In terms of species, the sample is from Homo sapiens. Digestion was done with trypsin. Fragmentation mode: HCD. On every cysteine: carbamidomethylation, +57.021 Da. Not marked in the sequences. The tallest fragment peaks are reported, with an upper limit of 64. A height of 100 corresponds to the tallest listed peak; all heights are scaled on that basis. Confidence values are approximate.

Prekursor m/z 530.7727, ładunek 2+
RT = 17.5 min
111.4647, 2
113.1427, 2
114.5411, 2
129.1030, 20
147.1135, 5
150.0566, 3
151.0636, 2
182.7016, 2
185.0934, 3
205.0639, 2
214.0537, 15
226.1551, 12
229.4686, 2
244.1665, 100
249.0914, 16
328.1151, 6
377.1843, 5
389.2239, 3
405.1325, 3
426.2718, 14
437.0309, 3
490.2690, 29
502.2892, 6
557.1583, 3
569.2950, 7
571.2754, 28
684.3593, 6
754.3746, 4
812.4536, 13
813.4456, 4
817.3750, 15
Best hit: TM[Oxidation]KIPDDPK
Assignment confidence: secure, 99%
Formula: C45H77N11O16S | Calculated monoisotopic mass: 1059.5270 Da | Precursor error: +3.6 ppm | Matched intensity: 82% | Backbone bonds with an ion: 5 of 8 | Source protein: Uncharacterized protein C1orf105 (C1orf105, O95561) | Taxon: Homo sapiens | Observed mass: 1059.531 Da | Order not fixed by the main ion series: T1-M2, P5-D7
Fragment annotation:
111.4647, 2 "?"
113.1427, 2 "?"
114.5411, 2 "?"
129.1030, 20 "y1-18"
147.1135, 5 "y1"
150.0566, 3 "?"
151.0636, 2 "?"
182.7016, 2 "?"
185.0934, 3 "b2-64"
205.0639, 2 "?"
214.0537, 15 "?"
226.1551, 12 "y2-18"
229.4686, 2 "?"
244.1665, 100 "y2"
249.0914, 16 "b2"
328.1151, 6 "int PDD"
377.1843, 5 "b3"
389.2239, 3 "int M[Oxidation]KI"
405.1325, 3 "?"
426.2718, 14 "b4-64"
437.0309, 3 "?"
490.2690, 29 "b4"
502.2892, 6 "?"
557.1583, 3 "?"
569.2950, 7 "?"
571.2754, 28 "y5"
684.3593, 6 "y6"
754.3746, 4 "?"
812.4536, 13 "y7"
813.4456, 4 "?"
817.3750, 15 "b7"